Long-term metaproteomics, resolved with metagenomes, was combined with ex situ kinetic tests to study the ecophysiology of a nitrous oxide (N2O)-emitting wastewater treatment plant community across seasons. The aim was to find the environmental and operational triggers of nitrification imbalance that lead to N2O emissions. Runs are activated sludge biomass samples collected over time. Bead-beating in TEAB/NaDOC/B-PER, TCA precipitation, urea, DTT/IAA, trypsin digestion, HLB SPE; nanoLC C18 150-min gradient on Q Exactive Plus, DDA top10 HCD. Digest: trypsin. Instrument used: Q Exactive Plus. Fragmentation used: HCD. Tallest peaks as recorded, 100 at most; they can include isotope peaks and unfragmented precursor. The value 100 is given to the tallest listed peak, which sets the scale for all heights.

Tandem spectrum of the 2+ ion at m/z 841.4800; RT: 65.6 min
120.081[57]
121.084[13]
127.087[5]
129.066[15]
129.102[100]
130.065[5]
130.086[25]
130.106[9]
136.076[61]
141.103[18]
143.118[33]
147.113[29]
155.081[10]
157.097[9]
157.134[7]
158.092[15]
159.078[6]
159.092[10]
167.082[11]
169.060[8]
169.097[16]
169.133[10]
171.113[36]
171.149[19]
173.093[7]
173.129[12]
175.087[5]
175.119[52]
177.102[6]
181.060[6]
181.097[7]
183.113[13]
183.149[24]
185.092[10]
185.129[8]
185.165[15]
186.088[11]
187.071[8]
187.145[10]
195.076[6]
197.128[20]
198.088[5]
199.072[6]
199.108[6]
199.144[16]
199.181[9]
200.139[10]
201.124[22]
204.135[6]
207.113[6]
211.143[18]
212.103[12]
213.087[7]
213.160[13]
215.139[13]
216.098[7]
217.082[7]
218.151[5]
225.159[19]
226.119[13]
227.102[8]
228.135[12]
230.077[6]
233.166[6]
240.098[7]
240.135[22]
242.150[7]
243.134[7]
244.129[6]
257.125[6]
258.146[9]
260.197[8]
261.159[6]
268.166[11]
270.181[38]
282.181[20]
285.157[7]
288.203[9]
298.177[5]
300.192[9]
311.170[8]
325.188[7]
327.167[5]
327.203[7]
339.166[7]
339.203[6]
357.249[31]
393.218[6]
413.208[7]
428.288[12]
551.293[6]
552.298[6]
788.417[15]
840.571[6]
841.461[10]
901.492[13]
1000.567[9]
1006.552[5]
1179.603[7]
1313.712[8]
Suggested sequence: GLVVGQQVISGSEAPIK, 0.99
Precursor mass error: +2.6 ppm
Neutral mass: 1680.945 Da
Order not fixed by the main ion series: G1-L2, G5-Q7, S10-E13
Annotated peaks:
ion	m/z
y1-H2O	129.102
b3	270.181
b2	171.113
a2	143.118
y3	357.249
y1	147.113
y1-NH3	130.086
y8	788.417
y9	901.492
y4	428.288
y10	1000.567
y1-H2O iso1	130.106
y2	260.197
y13	1313.712